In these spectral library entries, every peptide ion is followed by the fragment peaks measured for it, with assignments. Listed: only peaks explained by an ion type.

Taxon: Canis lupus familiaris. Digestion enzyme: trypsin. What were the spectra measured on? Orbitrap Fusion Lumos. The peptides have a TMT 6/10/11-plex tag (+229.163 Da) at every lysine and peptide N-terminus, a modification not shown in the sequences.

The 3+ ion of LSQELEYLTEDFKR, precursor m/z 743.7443
136.075 30 imm. Y
175.119 33 y1
216.098 11 int SQ
230.170 100 intact tag
315.259 33 a1
343.254 31 b1
345.139 12 int SQE
397.739 13 y4++
430.286 10 b2
515.351 9 y2-NH3
558.345 32 b3
659.395 14 a4
662.423 9 y3-NH3
679.445 90 y3
687.388 74 b4
777.448 12 y4-NH3
794.471 15 y4
929.515 94 b6
943.990 13 y13++
1007.542 23 y6-NH3
1024.567 27 y6
1092.580 33 b7
1137.646 16 y7
1205.658 12 b8
1283.683 10 y8-NH3
1300.713 29 y8
1429.749 21 y9
1542.843 17 y10
1550.777 13 b11
Confidence: 99%